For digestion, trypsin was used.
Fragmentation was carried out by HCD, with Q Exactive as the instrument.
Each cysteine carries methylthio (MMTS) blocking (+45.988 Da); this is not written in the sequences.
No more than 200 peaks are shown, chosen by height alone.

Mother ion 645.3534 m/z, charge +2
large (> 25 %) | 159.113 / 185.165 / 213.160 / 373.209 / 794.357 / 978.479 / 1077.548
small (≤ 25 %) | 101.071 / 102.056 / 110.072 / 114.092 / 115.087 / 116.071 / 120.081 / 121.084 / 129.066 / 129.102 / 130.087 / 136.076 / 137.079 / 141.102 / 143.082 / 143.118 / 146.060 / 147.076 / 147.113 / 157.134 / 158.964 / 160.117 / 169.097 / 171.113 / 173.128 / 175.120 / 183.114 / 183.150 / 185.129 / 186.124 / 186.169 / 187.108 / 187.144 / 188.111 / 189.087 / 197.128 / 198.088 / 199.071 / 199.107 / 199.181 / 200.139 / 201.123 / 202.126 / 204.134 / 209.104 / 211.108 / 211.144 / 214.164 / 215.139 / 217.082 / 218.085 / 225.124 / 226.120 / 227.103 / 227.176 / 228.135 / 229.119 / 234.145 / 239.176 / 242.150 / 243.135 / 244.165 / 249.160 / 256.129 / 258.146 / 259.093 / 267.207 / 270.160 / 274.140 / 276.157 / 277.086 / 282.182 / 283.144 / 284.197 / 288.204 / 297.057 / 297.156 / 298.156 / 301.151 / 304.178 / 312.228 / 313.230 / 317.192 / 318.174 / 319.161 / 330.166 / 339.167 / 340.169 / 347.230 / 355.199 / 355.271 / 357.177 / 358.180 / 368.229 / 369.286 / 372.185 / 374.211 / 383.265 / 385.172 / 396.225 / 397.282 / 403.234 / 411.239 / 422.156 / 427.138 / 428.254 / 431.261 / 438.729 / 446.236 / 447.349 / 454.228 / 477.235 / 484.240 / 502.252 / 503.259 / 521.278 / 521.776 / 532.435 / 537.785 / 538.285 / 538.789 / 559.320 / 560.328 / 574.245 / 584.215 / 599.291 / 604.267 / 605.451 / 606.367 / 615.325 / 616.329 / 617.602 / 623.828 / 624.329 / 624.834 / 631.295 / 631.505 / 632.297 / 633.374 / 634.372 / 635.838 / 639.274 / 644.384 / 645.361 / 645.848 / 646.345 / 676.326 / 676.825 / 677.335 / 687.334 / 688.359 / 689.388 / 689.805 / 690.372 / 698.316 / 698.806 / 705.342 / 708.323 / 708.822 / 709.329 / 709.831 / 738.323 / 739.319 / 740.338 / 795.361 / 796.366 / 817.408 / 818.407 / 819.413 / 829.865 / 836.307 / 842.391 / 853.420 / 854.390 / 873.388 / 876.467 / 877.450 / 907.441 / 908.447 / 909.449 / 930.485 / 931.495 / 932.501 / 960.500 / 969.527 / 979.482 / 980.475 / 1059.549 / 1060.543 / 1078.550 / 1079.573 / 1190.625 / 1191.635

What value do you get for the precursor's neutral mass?
1288.692 Da, obtained as 2 × (m/z − 1.00728).

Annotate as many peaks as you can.
mz,ion
102.056,imm(E)
129.102,y1-H2O
130.087,y1-NH3
136.076,imm(Y)
137.079,imm(Y) iso1
143.118,internal VA-CO
147.113,y1
157.134,internal AL-CO
171.113,internal VA
185.129,internal AL
185.165,a2
186.169,a2 iso1
199.107,internal EP-CO
213.160,b2
214.164,b2 iso1
227.103,internal EP
258.146,y2-H2O
259.093,internal EE
276.157,y2
284.197,internal LVA
312.228,b3
313.230,b3 iso1
355.199,y3-H2O
355.271,a4
373.209,y3
374.211,y3 iso1
383.265,b4
397.282,internal LVAL
422.156,internal YEE
454.228,y7 2+
477.235,internal ALYE
484.240,y4-H2O
502.252,y4
503.259,y4 iso1
631.295,y5
632.297,y5 iso1
794.357,y6
795.361,y6 iso1
796.366,y6 iso2
907.441,y7
908.447,y7 iso1
909.449,y7 iso2
978.479,y8
979.482,y8 iso1
1077.548,y9
1078.550,y9 iso1
1190.625,y10
1191.635,y10 iso1

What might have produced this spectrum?
VLVALYEEPEK, probability 99%

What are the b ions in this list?
b2, b3 and b4.